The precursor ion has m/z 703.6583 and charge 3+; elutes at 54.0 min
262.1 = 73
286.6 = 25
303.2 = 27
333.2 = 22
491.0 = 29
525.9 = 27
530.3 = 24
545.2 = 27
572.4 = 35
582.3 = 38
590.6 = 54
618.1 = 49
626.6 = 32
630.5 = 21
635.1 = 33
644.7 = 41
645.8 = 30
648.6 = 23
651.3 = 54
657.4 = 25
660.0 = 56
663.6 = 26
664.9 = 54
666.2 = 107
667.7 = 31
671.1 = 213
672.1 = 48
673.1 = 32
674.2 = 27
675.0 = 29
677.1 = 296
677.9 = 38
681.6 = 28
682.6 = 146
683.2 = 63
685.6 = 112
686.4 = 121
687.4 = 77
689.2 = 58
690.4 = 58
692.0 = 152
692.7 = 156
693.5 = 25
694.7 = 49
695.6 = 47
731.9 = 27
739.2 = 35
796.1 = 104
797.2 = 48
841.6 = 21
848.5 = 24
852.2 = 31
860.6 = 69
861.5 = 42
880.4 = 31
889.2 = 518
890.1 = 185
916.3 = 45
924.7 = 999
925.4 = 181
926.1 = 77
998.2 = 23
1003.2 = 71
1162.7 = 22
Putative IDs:
1. NM(ox)AGENEIALTFDDGPDKR [99%]
Error: +2.4 ppm
Intensity explained: 37%
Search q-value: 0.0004
Observed mass: 2107.953 Da
Assigned peaks: b2 (262.1), y2 (303.2), b3 (333.2), y9^2 (525.9), y5 (572.4), y10^2 (582.3), y14^2 (796.1), y15^2 (860.6), y16^2 (889.2), y17^2 (924.7), y18^2 (998.2)

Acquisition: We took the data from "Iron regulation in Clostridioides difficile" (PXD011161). The sample under study is from Clostridioides difficile 050-P50-2011. The sample: material: cells (cytoplasmic proteome); genotype: wild type; treatment: high iron; dose: 15 µM iron; time: exponential growth phase; medium: Clostridium difficile minimal medium (CDMM). Enzyme used for proteolysis: trypsin. For these measurements the instrument was LTQ Orbitrap Elite and fragmentation was done by CID. MS2 resolution: low (0.5 m/z tolerance).